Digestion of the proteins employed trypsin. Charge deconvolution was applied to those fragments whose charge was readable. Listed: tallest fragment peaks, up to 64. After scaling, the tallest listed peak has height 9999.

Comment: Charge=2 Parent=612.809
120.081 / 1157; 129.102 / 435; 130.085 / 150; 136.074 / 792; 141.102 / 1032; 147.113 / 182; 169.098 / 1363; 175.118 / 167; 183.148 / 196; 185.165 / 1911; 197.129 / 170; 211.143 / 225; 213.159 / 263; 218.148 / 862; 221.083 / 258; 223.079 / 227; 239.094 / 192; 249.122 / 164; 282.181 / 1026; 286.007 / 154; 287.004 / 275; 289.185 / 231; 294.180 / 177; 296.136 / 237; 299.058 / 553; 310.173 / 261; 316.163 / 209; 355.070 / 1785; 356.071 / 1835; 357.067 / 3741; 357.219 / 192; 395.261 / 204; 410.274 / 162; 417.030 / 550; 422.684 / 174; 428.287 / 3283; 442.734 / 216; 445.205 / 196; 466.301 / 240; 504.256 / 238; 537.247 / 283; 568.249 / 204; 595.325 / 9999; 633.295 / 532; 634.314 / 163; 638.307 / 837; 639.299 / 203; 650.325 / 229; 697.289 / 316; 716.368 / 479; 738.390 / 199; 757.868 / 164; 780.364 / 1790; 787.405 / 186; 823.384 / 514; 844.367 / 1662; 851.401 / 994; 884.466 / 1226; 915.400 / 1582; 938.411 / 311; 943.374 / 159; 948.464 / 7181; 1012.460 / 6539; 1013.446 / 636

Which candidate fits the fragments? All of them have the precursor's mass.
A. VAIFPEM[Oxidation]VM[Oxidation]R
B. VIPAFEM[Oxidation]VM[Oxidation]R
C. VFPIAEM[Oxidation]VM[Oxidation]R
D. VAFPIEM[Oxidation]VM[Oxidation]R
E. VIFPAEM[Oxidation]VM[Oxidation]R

It's B: VIPAFEM[Oxidation]VM[Oxidation]R. b and y ions that find a matching peak: 3 for A, 8 for B, 3 for C, 3 for D and 5 for E.

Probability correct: 99%
Interpreted peaks:
imm F: 120.081
y1: 175.118
a2: 185.165
b2: 213.159
int IPA: 282.181
int PAF: 316.163
y3-CH4SO: 357.219
y6^2+: 422.684
int PAFE: 445.205
y4-CH4SO: 504.256
y4: 568.249
y5-CH4SO: 633.295
y5: 697.289
y6-CH4SO: 780.364
y6: 844.367
y7-CH4SO: 851.401
y7: 915.400
y8: 1012.460